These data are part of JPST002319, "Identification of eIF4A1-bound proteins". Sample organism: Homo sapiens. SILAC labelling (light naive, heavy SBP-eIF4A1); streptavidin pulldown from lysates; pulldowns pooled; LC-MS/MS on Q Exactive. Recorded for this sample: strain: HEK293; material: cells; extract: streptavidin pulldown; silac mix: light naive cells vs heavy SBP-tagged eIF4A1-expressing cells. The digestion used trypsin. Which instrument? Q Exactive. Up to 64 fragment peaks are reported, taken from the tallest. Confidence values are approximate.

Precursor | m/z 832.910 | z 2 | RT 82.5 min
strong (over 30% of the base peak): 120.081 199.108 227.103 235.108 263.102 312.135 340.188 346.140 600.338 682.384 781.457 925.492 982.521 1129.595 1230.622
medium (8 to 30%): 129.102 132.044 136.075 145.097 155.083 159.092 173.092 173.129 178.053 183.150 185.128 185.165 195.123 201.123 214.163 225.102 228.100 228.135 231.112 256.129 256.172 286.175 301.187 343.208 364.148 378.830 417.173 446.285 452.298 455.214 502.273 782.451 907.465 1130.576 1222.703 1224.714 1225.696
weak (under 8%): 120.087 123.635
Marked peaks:
* 185.13 = y1
* 286.18 = y2
* 600.34 = y5
* 925.49 = y8
* 982.52 = y9
* 1129.60 = y10
* 1230.62 = y11
* 263.10 = b2
* 364.15 = b3
* 346.14 = b3-18
* 417.17 = b4-18
* 235.11 = a2
* 120.08 = F immonium
Candidate: DFTATFGPLDSLNTR(+10) (confidence 99%)
Chemical formula: C67[13C]6H111N15[15N]4O25; Theoretical neutral mass: 1663.8081 Da; Share of listed intensity explained: 38%; Protein match: Pyruvate carboxylase, mitochondrial (PC, P11498); Species: Homo sapiens; Observed mass: 1663.805 Da